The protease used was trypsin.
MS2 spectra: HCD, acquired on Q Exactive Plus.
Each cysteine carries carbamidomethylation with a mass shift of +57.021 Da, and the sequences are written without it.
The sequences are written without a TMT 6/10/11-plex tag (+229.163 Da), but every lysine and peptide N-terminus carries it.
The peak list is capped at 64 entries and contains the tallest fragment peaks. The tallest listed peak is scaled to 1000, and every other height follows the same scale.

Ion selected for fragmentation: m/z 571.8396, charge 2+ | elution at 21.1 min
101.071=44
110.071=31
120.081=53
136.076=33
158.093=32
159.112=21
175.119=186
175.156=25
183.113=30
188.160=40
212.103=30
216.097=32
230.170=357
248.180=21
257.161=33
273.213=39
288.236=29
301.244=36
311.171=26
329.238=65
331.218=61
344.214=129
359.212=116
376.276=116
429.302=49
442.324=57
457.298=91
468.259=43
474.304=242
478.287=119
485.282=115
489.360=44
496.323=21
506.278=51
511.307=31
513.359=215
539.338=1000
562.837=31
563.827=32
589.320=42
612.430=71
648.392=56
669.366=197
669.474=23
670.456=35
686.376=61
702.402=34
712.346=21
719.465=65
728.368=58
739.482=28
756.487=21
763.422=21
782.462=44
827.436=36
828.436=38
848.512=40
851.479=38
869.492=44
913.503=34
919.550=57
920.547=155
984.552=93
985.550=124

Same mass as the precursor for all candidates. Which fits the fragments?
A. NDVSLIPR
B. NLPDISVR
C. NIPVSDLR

The answer is B. The matched b and y ions number 2 for A, 8 for B and 5 for C.

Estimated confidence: very strong, 99%
Assignments:
y(1)-NH3 158.093
y(1) 175.119
whole tag 230.170
y(2)-NH3 257.161
b(1) 344.214
a(2) 429.302
b(2) 457.298
y(4) 474.304
parent-H2O++ 562.837
b(4) 669.366
y(6) 686.376
b(5) 782.462
b(6)-H2O 851.479
b(6) 869.492